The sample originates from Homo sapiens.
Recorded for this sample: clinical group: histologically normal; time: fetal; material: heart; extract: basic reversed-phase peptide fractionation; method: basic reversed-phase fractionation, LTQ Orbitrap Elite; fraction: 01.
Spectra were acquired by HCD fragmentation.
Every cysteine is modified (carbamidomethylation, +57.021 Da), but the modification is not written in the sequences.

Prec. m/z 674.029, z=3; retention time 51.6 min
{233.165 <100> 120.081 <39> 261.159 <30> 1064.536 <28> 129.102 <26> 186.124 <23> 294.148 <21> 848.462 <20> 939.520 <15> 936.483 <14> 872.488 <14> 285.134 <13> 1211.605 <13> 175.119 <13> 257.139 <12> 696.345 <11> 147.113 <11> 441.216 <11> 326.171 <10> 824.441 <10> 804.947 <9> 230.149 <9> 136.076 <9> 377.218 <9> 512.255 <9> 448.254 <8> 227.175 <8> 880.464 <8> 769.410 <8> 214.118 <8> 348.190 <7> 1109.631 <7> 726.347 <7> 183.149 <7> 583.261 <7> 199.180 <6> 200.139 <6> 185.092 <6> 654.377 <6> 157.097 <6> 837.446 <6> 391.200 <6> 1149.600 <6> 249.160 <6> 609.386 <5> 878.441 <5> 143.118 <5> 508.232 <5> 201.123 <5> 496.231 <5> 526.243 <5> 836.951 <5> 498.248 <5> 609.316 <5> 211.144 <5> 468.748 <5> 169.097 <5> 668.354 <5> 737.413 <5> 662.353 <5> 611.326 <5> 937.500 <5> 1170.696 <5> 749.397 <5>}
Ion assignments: y1 at 147.113; y2 at 294.148; y3 at 441.216; y4 at 512.255; y5 at 611.326; y6 at 726.347; y8 at 936.483; y8²⁺ at 468.748; y15²⁺ at 836.951; y16²⁺ at 880.464; b2 at 261.159; b3 at 348.190; b17²⁺ at 937.500; y1-H2O at 129.102; y2-CH4SO at 230.149; y3-CH4SO at 377.218; y4-CH4SO at 448.254; y6-CH4SO at 662.353; y8-CH4SO at 872.488; y11-CH4SO at 1170.696; y15-CH4SO²⁺ at 804.947; y16-CH4SO²⁺ at 848.462; a2 at 233.165; parent-NH3³⁺ at 668.354; internal PLD at 326.171; internal PFGHG at 496.231; internal PFGHGL at 609.316; imm F at 120.081; y15²⁺ iso1 at 837.446
Matches: {"FISPFGHGLKPLDVAFM[+15.9949]K": "99%"}
Modifications: oxidation on M17
Elemental formula: C97H146N22O23S
Source protein: Septin-2 (SEPTIN2, Q15019)
Residues: 152-169
Species: Homo sapiens
Order not fixed by the main ion series: F1-I2, P4-K10, P11-L12